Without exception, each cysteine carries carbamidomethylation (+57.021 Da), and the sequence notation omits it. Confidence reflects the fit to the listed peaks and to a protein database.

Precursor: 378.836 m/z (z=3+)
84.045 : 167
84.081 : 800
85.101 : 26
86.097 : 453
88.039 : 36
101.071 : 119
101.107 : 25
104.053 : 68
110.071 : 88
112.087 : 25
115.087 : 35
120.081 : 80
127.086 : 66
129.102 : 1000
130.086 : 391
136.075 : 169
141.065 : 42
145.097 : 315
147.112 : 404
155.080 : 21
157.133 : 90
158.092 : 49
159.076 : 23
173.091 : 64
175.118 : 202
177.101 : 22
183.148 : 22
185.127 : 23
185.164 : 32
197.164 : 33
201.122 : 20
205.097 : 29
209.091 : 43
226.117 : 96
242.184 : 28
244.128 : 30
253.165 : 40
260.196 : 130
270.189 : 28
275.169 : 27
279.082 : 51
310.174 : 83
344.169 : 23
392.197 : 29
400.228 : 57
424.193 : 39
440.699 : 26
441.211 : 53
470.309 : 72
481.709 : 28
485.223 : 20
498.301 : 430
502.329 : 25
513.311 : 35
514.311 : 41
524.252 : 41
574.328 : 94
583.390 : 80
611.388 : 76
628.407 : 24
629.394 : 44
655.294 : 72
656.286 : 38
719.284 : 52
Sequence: TADKMM(ox)MYK [60%]; else TADKM(ox)MMYK [40%]
The doubt is over which residue is modified.
Source protein: Glutamine synthetase (glnA, A0A0K2G9R8)
Species: Nitrospira moscoviensis
Fragment ions for the leading candidate:
147.112 → y1
310.174 → y2
441.211 → y3
719.284 → y5
424.193 → y6^2
481.709 → y7^2
173.091 → b2
129.102 → y1-H2O
130.086 → y1-NH3
524.252 → y4-CH4SO
655.294 → y5-CH4SO
392.197 → y6-CH4SO^2
155.080 → b2-H2O
145.097 → a2
84.081 → K-NH3 immonium
88.039 → D immonium
101.107 → K immonium
104.053 → M immonium
136.075 → Y immonium

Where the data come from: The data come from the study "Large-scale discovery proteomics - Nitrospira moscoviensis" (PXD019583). The sample analysed here came from Nitrospira moscoviensis. Recorded for this sample: run type: fraction series; strain: M-1; genome: NZ_CP011801.1; material: cells; medium: NOB mineral salts medium with nitrite; setting: membrane bioreactor, steady state; extract: soluble protein fraction, high pH reversed-phase fractionated; fraction: high pH fraction 3. Digest: trypsin. Instrument | Q Exactive.